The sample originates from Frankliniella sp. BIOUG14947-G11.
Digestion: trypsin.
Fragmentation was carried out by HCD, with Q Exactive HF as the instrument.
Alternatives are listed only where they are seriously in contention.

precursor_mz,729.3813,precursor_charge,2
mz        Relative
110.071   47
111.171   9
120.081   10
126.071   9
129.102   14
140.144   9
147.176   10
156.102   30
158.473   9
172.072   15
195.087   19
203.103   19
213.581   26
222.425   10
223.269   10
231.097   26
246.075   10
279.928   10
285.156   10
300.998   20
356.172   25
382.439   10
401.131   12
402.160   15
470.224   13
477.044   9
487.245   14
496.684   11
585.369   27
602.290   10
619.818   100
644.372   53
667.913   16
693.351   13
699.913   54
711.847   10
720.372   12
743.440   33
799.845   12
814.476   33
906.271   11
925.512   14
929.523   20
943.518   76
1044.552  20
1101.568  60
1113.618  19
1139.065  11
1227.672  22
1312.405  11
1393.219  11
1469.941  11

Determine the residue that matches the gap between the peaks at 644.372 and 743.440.
Peak-to-peak difference 99.068; matches valine (V), residue mass 99.068.

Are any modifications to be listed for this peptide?
Modifications to report: none.

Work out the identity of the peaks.
129.10 → y(1)-H2O
203.10 → a(2)
231.10 → b(2)
285.16 → int. NGI
402.16 → b(4)
644.37 → y(6)
720.37 → parent-H2O^2
743.44 → y(7)
814.48 → y(8)
925.51 → y(9)-H2O
943.52 → y(9)
1113.62 → y(11)
1227.67 → y(12)

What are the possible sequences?
1) TENGIEAVGQAQLK - confident

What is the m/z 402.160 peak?
mz=402.160; ion=b(4); description=the first 4 residues (TENG), charge 1+

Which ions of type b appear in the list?
b2 and b4.

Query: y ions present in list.
y6, y7, y8, y9, y11 and y12.